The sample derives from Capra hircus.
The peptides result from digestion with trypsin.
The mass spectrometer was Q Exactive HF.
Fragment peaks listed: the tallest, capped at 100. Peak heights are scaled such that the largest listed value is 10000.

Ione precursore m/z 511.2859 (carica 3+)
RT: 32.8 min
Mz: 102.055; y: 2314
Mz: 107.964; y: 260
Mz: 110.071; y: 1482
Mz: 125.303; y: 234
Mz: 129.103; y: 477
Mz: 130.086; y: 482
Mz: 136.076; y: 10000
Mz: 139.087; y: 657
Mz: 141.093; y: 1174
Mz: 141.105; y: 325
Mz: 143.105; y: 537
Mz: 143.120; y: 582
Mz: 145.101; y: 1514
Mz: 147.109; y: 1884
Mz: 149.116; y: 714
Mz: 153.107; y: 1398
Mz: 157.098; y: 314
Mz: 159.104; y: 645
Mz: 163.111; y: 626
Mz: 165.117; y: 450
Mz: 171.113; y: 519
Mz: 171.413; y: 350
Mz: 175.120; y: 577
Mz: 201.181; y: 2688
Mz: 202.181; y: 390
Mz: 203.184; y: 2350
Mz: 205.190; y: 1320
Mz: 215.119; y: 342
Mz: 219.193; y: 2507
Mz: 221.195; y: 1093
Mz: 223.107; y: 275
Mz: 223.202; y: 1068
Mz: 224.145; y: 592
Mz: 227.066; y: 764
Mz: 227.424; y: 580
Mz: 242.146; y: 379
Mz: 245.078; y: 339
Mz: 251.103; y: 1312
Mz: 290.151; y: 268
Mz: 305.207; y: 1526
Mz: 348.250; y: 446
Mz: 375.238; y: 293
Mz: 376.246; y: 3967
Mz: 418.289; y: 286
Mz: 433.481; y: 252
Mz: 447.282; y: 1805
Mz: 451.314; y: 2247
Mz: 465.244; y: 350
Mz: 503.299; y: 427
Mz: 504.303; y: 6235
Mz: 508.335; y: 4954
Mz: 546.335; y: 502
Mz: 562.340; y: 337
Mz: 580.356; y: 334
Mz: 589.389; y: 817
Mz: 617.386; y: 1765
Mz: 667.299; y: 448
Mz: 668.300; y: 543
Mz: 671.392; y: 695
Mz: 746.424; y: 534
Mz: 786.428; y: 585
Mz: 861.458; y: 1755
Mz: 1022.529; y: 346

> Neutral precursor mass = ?
The value is 1530.836 Da, the product of (m/z − 1.00728) and 3.

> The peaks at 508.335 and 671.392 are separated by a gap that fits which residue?
The spacing comes out at 163.057. That corresponds to tyrosine (Y), residue mass 163.063.

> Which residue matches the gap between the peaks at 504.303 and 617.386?
The match is leucine or isoleucine (L/I): gap 113.083, residue mass 113.084.

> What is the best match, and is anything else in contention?
[+304.2054]-AAGLEDYGK[+304.2054]
Certainty: 99%

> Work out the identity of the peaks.
102.055: immonium E; 136.076: immonium Y; 242.146: int. AGL; 305.207: tag ion; 348.250: a(1); 376.246: b(1); 447.282: b(2); 451.314: y(1); 504.303: b(3); 508.335: y(2); 589.389: a(4); 617.386: b(4); 671.392: y(3); 746.424: b(5); 786.428: y(4); 861.458: b(6)

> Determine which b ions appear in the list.
b1, b2, b3, b4, b5 and b6.

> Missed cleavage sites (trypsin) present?
Count: 0.

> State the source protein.
Acyl-CoA dehydrogenase family member 10 (LOC102181144, A0A452FCA8), residues 405 to 413; number of other genes with the same peptide: 1.